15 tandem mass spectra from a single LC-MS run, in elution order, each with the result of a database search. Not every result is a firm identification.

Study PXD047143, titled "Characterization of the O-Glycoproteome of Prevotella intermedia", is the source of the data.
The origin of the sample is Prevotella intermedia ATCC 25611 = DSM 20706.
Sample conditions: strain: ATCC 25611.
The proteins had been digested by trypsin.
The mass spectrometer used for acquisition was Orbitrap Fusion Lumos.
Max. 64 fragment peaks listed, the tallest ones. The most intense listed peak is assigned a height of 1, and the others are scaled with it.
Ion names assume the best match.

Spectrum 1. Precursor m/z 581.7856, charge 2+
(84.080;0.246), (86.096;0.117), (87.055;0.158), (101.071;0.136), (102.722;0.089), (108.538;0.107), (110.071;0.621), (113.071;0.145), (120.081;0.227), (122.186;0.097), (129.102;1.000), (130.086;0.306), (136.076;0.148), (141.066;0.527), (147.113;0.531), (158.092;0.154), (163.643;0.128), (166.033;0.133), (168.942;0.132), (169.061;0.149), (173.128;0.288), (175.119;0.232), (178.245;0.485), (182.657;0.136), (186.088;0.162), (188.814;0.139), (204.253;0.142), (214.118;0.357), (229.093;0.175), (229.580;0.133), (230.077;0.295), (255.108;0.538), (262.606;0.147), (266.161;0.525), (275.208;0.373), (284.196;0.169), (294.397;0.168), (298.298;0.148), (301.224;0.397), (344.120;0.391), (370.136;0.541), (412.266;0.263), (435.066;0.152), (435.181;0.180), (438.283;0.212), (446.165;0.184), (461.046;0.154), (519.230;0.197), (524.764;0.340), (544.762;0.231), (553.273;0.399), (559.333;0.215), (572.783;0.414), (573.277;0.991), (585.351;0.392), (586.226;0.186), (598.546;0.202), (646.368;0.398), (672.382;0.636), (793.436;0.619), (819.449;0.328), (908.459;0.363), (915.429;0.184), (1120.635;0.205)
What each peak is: 147.113 y1 +K | 275.208 y2 +K | 412.266 y3 +H | 559.333 y4 +F | 646.368 y5 +S | 793.436 y6 +F | 908.459 y7 +D | 141.066 b2 +[Delta:H(2)C(2)]-GG | 255.108 b3 +N | 370.136 b4 +D | 129.102 y1-H2O | 130.086 y1-NH3 | 586.226 b6-H2O | 113.071 a2 | 572.783 parent-H2O++ | 573.277 parent-NH3++ | 84.080 Imm-K-NH3 | 87.055 Imm-N | 110.071 Imm-H | 120.081 Imm-F
Putative peptide: [Delta:H(2)C(2)]-GGNDFSFHKK [85%]

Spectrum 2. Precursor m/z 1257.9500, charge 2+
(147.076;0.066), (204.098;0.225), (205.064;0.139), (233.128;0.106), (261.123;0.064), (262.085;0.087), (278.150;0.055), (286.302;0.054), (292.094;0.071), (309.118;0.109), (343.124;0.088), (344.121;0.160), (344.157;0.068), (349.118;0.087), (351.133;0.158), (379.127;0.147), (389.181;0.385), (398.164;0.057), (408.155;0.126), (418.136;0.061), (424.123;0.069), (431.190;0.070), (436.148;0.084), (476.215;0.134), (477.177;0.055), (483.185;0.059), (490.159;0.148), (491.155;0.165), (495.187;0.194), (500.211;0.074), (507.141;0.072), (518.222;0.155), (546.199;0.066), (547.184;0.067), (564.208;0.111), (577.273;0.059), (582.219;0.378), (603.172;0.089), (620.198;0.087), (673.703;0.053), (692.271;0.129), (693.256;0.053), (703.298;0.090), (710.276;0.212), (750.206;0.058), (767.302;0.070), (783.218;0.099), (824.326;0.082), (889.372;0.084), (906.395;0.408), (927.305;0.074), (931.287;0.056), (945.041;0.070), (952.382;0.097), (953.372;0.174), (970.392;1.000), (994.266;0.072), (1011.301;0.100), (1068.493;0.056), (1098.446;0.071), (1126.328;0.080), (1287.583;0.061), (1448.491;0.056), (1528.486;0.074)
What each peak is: 147.076 y1 +Q | 204.098 y2 +G | 351.133 y3 +M[Oxidation] | 408.155 y4 +G | 495.187 y5 +S | 582.219 y6 +S | 710.276 y7 +Q | 970.392 y9 +PY | 1098.446 y10 +Q | 344.121 b3 +DNN | 1011.301 b8 | 1126.328 b9 +D | 344.157 y4-CH4SO | 431.190 y5-CH4SO | 477.177 y5-H2O | 518.222 y6-CH4SO | 564.208 y6-H2O | 692.271 y7-H2O | 693.256 y7-NH3 | 906.395 y9-CH4SO | 952.382 y9-H2O | 953.372 y9-NH3 | 750.206 b6-NH3 | 994.266 b8-NH3 | 1528.486 b13-NH3 | 205.064 GM[Oxidation] internal | 233.128 PY-CO internal | 261.123 PY internal | 262.085 GM[Oxidation]G internal | 292.094 SGM[Oxidation] internal | 349.118 SGM[Oxidation]G internal | 379.127 SSGM[Oxidation] internal | 389.181 QPY internal | 424.123 M[Dioxidation]EM internal | 476.215 SQPY internal
Putative peptide: DNNM[Dioxidation]EMDEDFGSQPYQSSGM[Oxidation]GQ [65%] / DNNMEM[Dioxidation]DEDFGSQPYQSSGM[Oxidation]GQ [20%]
The site of the modification is ambiguous.

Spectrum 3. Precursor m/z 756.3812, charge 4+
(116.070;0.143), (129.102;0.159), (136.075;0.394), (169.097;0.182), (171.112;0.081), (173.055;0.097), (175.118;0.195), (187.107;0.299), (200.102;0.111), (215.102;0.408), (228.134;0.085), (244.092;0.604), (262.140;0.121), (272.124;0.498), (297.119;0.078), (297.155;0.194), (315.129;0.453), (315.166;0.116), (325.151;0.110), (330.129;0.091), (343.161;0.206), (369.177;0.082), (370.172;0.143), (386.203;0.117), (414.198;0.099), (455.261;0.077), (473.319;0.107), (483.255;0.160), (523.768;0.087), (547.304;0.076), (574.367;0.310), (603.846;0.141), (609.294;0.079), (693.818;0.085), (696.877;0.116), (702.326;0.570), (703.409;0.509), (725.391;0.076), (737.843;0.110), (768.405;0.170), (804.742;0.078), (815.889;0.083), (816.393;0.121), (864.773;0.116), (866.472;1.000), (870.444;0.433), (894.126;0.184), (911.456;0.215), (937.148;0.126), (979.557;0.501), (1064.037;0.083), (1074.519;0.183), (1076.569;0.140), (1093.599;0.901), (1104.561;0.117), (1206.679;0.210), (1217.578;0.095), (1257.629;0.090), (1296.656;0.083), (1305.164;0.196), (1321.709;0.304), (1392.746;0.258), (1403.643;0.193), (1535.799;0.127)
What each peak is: 175.118 y1 +R | 473.319 y4 +GLK | 574.367 y5 +T | 703.409 y6 +E | 866.472 y7 +Y | 979.557 y8 +L | 1093.599 y9 +N | 547.304 y9++ | 1206.679 y10 +I | 603.846 y10++ | 1321.709 y11 +D | 1392.746 y12 +A | 696.877 y12++ | 1535.799 y13 +E[Methyl] | 768.405 y13++ | 1064.037 y18++ | 1305.164 y23++ | 870.444 y23+++ | 894.126 y24+++ +A | 215.102 b2 +VD | 272.124 b3 +G | 343.161 b4 +A | 414.198 b5 +A | 815.889 b16++ | 1076.569 y9-NH3 | 1296.656 y23-NH3++ | 325.151 b4-H2O | 187.107 a2 | 315.166 a4 | 386.203 a5 | 169.097 AP internal | 171.112 GL internal | 173.055 DG internal | 200.102 GAA internal | 228.134 NI internal | 244.092 DGA internal | 297.155 GAAP internal | 315.129 DGAA internal | 330.129 E[Methyl]AD internal | 370.172 PTGN internal | 483.255 PTGNI internal | 136.075 Imm-Y | 816.393 b16++ isotope
Putative peptide: VDGAAPTGNIKNDAYE[Methyl]ADINLYETGLKR [90%]

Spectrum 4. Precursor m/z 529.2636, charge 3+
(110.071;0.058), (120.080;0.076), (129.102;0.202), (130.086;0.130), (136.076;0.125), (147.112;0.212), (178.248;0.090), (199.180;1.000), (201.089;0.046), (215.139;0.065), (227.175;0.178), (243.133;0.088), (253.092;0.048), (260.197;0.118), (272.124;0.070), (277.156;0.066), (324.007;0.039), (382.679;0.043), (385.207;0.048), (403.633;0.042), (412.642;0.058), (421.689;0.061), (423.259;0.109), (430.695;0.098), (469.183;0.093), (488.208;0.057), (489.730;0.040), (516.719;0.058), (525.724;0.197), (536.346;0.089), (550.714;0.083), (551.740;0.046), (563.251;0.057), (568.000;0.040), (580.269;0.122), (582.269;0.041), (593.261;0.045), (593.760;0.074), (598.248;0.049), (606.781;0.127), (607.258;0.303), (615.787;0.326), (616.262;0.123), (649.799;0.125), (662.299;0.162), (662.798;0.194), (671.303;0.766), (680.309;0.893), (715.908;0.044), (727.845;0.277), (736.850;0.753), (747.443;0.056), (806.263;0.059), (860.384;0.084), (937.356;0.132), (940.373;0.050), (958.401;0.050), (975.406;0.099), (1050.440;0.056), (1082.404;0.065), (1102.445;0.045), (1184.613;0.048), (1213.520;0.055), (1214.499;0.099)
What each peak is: 147.112 y1 +K | 260.197 y2 +L | 423.259 y3 +Y | 536.346 y4 +I | 860.384 y7 +GND[Cation:Ca] | 430.695 y7++ | 975.406 y8 +D | 488.208 y8++ | 580.269 y10++ +AI | 615.787 y11++ +A | 680.309 y12++ +E | 736.850 y13++ +I | 227.175 b2 +II | 1050.440 b10 | 129.102 y1-H2O | 130.086 y1-NH3 | 671.303 y5-H2O | 421.689 y7-H2O++ | 606.781 y11-H2O++ | 727.845 y13-H2O++ | 199.180 a2 | 215.139 IE-CO internal | 243.133 IE internal | 272.124 EAA internal | 277.156 IY internal | 385.207 IEAA internal | 136.076 Imm-Y
Putative peptide: IIEAAIDGNDIYLK and a calcium ion in place of two protons (+37.947 Da), position not fixed by the fragments [45%] / IIEAALDGNDIYLK + a calcium ion in place of two protons (+37.947 Da) (site open) [45%]
Leucine and isoleucine cannot be told apart here.

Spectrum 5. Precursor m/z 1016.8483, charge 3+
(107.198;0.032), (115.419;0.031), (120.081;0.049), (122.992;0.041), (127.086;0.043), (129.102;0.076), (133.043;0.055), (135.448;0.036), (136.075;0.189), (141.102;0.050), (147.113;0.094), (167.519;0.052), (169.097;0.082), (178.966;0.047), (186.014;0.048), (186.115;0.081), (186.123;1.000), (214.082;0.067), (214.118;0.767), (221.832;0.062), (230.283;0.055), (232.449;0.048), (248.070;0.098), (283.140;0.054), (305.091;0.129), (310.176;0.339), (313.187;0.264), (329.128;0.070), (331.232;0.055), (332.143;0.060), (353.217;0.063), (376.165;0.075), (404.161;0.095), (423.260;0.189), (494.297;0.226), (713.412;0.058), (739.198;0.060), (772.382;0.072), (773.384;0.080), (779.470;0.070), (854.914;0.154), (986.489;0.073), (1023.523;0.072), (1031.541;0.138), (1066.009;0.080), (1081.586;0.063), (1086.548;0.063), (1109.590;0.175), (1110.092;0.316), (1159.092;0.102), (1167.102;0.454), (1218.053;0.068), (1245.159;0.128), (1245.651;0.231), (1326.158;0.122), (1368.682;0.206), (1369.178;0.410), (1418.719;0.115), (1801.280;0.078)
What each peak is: 147.113 y1 +K | 310.176 y2 +Y | 423.260 y3 +L | 494.297 y4 +A | 779.470 y7 +ATI | 1031.541 y18++ | 1109.590 y20++ +GV | 1167.102 y21++ +N[Deamidated] | 1368.682 y25++ | 214.118 b2 +NV | 313.187 b3 +V | 129.102 y1-H2O | 186.123 a2 | 248.070 SC[Carbamidomethyl] internal | 305.091 SC[Carbamidomethyl]G internal | 332.143 TTE internal | 404.161 VSC[Carbamidomethyl]G internal | 133.043 Imm-C(cam) | 136.075 Imm-Y | 1110.092 y20++ isotope | 1369.178 y25++ isotope
Putative peptide: NVVSC[Carbamidomethyl]GVN[Deamidated]GVTTELNRPINEDATIALYK [85%]

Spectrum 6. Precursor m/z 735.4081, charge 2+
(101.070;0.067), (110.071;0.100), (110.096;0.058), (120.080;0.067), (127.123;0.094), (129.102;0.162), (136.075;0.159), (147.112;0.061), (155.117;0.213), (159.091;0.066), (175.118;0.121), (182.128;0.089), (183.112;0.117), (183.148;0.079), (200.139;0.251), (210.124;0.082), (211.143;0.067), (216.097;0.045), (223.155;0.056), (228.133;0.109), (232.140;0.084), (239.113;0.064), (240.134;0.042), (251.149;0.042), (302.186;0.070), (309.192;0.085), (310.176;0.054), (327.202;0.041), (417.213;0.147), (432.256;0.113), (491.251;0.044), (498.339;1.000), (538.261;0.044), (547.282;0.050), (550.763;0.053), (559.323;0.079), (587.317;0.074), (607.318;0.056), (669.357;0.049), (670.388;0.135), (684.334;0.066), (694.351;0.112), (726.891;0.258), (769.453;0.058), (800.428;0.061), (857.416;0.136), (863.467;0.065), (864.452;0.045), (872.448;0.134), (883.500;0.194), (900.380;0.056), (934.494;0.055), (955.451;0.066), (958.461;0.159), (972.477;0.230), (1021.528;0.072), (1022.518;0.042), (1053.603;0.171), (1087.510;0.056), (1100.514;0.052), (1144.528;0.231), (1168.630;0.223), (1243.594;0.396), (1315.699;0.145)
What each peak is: 175.118 y1 +R | 498.339 y4 +PIL | 670.388 y6 +GD | 769.453 y7 +V | 883.500 y8 +N | 1053.603 y10 +GI | 1168.630 y11 +D | 1315.699 y12 +F | 155.117 b1 +[Delta:H(2)C(2)]-K | 302.186 b2 +F | 417.213 b3 +D | 587.317 b5 +GI | 800.428 b7 +NV | 972.477 b9 +GD | 684.334 b6-NH3 | 955.451 b9-NH3 | 127.123 a1 | 559.323 a5 | 726.891 parent-NH3++ | 183.148 PI-CO internal | 200.139 IN-CO internal | 211.143 PI internal | 228.133 IN internal | 327.202 INV internal | 120.080 Imm-F
Putative peptide: [Delta:H(2)C(2)]-KFDGINVGDPILR [90%]

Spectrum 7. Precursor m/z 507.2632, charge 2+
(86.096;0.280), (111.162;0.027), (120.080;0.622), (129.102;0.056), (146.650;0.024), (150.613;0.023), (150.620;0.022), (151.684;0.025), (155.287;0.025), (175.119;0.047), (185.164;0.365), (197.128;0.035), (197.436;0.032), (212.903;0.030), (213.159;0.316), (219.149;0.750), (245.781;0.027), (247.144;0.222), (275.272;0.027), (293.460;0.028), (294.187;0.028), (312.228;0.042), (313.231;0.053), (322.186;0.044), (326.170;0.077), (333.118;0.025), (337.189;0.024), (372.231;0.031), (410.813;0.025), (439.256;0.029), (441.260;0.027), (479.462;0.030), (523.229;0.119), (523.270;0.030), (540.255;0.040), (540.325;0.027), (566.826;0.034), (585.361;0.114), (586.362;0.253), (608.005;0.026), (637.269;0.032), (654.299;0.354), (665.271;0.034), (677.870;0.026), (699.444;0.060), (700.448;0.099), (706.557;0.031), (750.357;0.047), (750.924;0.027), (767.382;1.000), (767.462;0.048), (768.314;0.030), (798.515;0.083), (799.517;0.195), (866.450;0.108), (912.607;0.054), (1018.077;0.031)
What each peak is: 175.119 y1 +R | 322.186 y2 +F | 540.255 y3 +W[Dioxidation] | 654.299 y4 +N | 767.382 y5 +I | 866.450 y6 +V | 247.144 b2 +FV | 523.229 y3-NH3 | 637.269 y4-NH3 | 750.357 y5-NH3 | 219.149 a2 | 185.164 VI-CO internal | 213.159 VI internal | 333.118 NW[Dioxidation] internal | 86.096 Imm-L/I | 120.080 Imm-F
Putative peptide: FVINW[Dioxidation]FR [90%]

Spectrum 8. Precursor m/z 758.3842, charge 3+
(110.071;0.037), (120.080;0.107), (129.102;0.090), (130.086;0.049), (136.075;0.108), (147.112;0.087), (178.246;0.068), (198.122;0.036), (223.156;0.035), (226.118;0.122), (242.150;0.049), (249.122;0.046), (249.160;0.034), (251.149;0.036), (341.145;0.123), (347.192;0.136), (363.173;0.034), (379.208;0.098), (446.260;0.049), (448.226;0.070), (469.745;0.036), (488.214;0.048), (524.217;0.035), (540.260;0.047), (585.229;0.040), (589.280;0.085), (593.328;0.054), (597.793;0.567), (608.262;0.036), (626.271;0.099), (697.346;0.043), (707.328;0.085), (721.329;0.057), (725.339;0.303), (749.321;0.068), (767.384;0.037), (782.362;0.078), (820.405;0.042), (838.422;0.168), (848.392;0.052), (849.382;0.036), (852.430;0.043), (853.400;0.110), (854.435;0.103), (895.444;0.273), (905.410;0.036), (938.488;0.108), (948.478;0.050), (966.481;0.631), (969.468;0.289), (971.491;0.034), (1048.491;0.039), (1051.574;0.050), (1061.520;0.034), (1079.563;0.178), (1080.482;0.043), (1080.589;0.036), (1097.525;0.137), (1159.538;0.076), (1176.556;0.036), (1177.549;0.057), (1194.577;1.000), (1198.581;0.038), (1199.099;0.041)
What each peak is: 147.112 y1 +K | 347.192 y3 +GE[Methyl] | 446.260 y4 +V | 593.328 y5 +F | 854.435 y7 +FN | 969.468 y8 +D | 1097.525 y9 +Q | 1194.577 y10 +P | 597.793 y10++ | 251.149 b2 +IH | 379.208 b3 +Q | 626.271 b5 +C[Carbamidomethyl]S | 725.339 b6 +V | 363.173 b6++ | 838.422 b7 +I | 895.444 b8 +G | 448.226 b8++ | 966.481 b9 +A | 1079.563 b10 +L | 129.102 y1-H2O | 130.086 y1-NH3 | 540.260 y9-H2O++ | 1176.556 y10-H2O | 1177.549 y10-NH3 | 589.280 y10-NH3++ | 608.262 b5-H2O | 707.328 b6-H2O | 820.405 b7-H2O | 948.478 b9-H2O | 223.156 a2 | 697.346 a6 | 938.488 a9 | 1051.574 a10 | 198.122 PQ-CO internal | 226.118 PQ internal | 242.150 IGA internal | 341.145 PQD internal | 488.214 PQDF internal | 524.217 DFNF internal | 749.321 PQDFNF internal | 110.071 Imm-H | 120.080 Imm-F
Putative peptide: IHQC[Carbamidomethyl]SVIGALPQDFNFVGE[Methyl]K [90%]

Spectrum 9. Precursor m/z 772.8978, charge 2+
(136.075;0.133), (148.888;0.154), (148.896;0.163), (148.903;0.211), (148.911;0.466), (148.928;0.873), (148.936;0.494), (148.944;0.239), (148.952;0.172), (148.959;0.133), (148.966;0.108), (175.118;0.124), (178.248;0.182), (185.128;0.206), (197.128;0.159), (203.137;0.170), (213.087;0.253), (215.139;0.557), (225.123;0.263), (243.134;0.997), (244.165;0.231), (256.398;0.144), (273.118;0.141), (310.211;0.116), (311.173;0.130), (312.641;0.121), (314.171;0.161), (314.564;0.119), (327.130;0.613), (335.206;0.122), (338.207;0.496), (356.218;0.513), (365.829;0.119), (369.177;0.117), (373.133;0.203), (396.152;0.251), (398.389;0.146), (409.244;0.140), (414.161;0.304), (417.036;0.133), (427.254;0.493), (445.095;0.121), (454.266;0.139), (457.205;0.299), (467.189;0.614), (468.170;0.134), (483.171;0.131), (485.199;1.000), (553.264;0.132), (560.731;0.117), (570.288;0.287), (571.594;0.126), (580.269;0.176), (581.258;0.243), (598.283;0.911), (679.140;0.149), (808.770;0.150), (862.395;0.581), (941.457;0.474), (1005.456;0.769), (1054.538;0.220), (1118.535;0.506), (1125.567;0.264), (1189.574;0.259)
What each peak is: 244.165 y2 +PK | 862.395 y7 | 1005.456 y8 +E[Methyl] | 1118.535 y9 +I | 1189.574 y10 +A | 243.134 b2 +EL | 356.218 b3 +L | 427.254 b4 +A | 941.457 y8-CH4SO | 1054.538 y9-CH4SO | 225.123 b2-H2O | 338.207 b3-H2O | 409.244 b4-H2O | 215.139 a2 | 373.133 E[Methyl]ND internal
Putative peptide: ELLAIE[Methyl]NDLM[Oxidation]EPK [90%]

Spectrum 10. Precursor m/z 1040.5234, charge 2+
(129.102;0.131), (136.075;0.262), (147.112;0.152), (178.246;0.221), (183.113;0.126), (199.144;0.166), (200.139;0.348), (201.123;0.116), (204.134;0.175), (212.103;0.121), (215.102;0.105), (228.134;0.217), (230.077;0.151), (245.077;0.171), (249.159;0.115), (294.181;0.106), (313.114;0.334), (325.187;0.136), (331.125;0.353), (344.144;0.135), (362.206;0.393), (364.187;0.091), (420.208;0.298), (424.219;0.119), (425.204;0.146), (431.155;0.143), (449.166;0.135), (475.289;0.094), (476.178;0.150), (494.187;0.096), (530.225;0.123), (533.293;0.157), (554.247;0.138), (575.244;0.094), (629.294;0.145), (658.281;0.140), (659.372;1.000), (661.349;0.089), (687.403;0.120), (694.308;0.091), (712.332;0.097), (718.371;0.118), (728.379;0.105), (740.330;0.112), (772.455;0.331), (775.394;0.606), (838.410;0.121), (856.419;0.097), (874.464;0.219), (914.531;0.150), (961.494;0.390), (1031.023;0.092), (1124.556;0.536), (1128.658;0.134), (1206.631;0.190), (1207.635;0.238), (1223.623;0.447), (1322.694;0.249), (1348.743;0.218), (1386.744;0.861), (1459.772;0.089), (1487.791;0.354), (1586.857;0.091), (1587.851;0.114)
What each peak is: 147.112 y1 +K | 362.206 y3 +TN | 475.289 y4 +I | 659.372 y6 +PS | 772.455 y7 +L | 1386.744 y13 | 1487.791 y14 +T | 1586.857 y15 +V | 230.077 b2 +NN[Deamidated] | 331.125 b3 +T | 494.187 b4 +Y | 694.308 b6 +VT | 129.102 y1-H2O | 313.114 b3-H2O | 476.178 b4-H2O | 575.244 b5-H2O | 364.187 TYV internal | 136.075 Imm-Y | 1587.851 y15 isotope
Putative peptide: NN[Deamidated]TYVTPESTSILPSITNK [60%] / N[Deamidated]NTYVTPESTSILPSITNK [40%]
The site of the modification is ambiguous.
Probably mixed in: QVVDEWVVYSVGGGALSEGK/2 at m/z 1040.02, with 204.134 y2 | 228.134 b2 | 420.208 y4 | 533.293 y5 | 661.349 y7 | 718.371 y8 | 775.394 y9 | 856.419 b7 | 874.464 y10 | 961.494 y11 | 1124.556 y12 | 1223.623 y13 | 1322.694 y14

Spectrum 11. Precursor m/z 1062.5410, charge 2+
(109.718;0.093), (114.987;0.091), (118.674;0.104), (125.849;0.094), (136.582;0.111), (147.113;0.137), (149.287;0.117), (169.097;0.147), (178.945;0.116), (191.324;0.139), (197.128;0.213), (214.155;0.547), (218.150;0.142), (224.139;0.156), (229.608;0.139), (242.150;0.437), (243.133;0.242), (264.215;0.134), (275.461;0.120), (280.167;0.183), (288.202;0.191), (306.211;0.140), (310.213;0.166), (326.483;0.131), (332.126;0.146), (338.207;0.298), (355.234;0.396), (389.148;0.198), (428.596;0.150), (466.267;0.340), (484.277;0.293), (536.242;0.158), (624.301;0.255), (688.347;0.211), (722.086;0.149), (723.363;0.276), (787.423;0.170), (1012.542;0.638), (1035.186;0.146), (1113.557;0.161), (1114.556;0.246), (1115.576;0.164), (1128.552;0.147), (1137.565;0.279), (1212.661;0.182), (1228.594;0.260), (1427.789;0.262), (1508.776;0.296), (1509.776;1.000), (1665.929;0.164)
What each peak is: 147.113 y1 +K | 218.150 y2 +A | 624.301 y5 +NEY | 723.363 y6 +V | 1113.557 y9 +YQV | 1228.594 y10 +N[Deamidated] | 242.150 b2 +QL | 355.234 b3 +I | 484.277 b4 +E | 224.139 b2-H2O | 338.207 b3-NH3 | 466.267 b4-H2O | 214.155 a2 | 169.097 PA internal | 243.133 IE internal
Putative peptide: QLIEMPALN[Deamidated]YQVVNEYAK [85%] / QLIEMPALNYQ[Deamidated]VVNEYAK [10%]
The site of the modification is ambiguous.

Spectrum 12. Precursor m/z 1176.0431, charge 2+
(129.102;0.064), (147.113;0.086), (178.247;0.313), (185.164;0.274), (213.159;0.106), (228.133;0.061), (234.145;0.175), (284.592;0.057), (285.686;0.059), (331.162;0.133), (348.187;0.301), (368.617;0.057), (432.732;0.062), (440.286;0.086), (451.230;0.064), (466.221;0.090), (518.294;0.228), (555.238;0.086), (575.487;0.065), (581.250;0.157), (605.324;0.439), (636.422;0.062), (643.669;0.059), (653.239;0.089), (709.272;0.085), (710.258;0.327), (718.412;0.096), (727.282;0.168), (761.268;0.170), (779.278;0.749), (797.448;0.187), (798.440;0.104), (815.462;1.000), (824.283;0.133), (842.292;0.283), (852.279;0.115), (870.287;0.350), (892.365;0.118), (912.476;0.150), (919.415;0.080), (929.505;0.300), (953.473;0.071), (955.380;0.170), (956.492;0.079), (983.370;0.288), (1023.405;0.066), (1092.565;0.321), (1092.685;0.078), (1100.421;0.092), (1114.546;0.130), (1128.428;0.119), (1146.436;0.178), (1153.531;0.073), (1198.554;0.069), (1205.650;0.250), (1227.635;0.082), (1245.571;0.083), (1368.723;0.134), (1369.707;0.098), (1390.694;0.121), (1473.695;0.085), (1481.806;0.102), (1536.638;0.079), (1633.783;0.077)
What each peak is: 147.113 y1 +K | 234.145 y2 +S | 348.187 y3 +N | 518.294 y5 +GL | 605.324 y6 +S | 718.412 y7 +L | 815.462 y8 +P | 929.505 y9 +N | 1092.565 y10 +Y | 1205.650 y11 +I | 1368.723 y12 +Y | 1481.806 y13 +L | 213.159 b2 +IV | 653.239 b6 | 710.258 b7 +G | 870.287 b8 +C[Carbamidomethyl] | 983.370 b9 +L | 1146.436 b10 +Y | 1536.638 b13 +IYN | 129.102 y1-H2O | 331.162 y3-NH3 | 797.448 y8-H2O | 798.440 y8-NH3 | 912.476 y9-NH3 | 852.279 b8-H2O | 1128.428 b10-H2O | 185.164 a2 | 842.292 a8 | 955.380 a9 | 228.133 LN internal
Putative peptide: IVEGDDGC[Carbamidomethyl]LYIYNPLSGLNSK with an aluminium ion in place of three protons (+23.958 Da) (unlocalised) [90%]

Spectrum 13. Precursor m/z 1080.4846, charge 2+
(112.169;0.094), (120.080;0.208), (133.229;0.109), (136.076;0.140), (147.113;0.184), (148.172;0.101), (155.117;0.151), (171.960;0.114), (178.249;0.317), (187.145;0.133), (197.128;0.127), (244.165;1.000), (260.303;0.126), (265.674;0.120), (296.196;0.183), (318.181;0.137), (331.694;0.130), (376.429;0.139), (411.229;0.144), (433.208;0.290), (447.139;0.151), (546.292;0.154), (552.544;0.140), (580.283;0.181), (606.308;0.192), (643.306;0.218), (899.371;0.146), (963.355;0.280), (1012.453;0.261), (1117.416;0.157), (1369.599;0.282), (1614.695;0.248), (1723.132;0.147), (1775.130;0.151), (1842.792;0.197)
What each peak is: no ion series assigned
Putative peptide: unidentified

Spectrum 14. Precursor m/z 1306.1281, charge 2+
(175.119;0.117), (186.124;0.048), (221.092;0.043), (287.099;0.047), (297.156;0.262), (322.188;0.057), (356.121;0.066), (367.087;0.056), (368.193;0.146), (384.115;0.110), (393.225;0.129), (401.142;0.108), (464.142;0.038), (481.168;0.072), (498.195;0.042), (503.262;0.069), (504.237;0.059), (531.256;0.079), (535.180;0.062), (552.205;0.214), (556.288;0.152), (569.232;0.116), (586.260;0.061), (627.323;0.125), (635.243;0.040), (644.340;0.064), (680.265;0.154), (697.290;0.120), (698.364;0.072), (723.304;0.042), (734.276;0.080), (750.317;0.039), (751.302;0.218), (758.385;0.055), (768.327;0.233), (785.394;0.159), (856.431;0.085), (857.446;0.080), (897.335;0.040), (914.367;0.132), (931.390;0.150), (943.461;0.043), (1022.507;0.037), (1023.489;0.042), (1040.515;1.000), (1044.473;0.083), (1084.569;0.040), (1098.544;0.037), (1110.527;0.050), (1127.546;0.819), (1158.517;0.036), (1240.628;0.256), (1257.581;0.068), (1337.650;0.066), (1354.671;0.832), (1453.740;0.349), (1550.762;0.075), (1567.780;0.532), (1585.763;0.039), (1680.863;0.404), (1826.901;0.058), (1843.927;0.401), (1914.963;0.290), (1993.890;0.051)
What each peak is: 175.119 y1 +R | 322.188 y2 +F | 393.225 y3 +A | 556.288 y4 +Y | 627.323 y5 +A | 698.364 y6 +A | 785.394 y7 +S | 856.431 y8 +A | 943.461 y9 +S | 1040.515 y10 +P | 1127.546 y11 +S | 1240.628 y12 +L | 1354.671 y13 +N | 1453.740 y14 +V | 1567.780 y15 +N | 1680.863 y16 +L | 1843.927 y17 +Y | 1914.963 y18 +A | 287.099 b3 +N[Deamidated]GN | 401.142 b4 +N | 498.195 b5 +P | 569.232 b6 +A | 697.290 b7 +Q | 768.327 b8 +A | 931.390 b9 +Y | 1044.473 b10 +L | 1158.517 b11 +N | 1257.581 b12 +V | 1022.507 y10-H2O | 1023.489 y10-NH3 | 1110.527 y11-NH3 | 1337.650 y13-NH3 | 1550.762 y15-NH3 | 384.115 b4-NH3 | 481.168 b5-NH3 | 552.205 b6-NH3 | 680.265 b7-NH3 | 750.317 b8-H2O | 751.302 b8-NH3 | 914.367 b9-NH3 | 297.156 PAQ internal | 368.193 PAQA internal | 531.256 PAQAY internal | 644.340 PAQAYL internal
Putative peptide: N[Deamidated]GNNPAQAYLNVNLSPSASAAYAFR [55%] / NGN[Deamidated]NPAQAYLNVNLSPSASAAYAFR [35%]
The site of the modification is ambiguous.

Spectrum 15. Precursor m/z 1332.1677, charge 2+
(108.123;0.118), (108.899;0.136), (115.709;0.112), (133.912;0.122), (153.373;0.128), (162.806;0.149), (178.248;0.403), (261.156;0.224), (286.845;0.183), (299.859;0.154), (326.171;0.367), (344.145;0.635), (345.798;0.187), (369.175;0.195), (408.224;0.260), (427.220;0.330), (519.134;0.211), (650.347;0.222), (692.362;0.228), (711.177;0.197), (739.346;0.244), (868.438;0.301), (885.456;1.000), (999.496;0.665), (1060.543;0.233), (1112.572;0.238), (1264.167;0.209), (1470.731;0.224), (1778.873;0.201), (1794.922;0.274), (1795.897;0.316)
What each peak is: 261.156 y2 +NK | 408.224 y3 +F | 885.456 y7 | 999.496 y8 +N | 1112.572 y9 +I | 1470.731 y12 +QTE | 1794.922 y15 +PNL | 1060.543 y18++ +PID | 344.145 b3 +DLD | 1778.873 b16 | 868.438 y7-NH3 | 326.171 PID internal | 427.220 TPID internal | 650.347 PIDPNL internal | 739.346 PNH[Oxidation]LFN internal
Putative peptide: DLDVTPIDPNLQTEINPNH[Oxidation]LFNK [25%] / DLDVTPIDPNLQTEINP[Oxidation]NHLFNK [15%]
The site of the modification is ambiguous.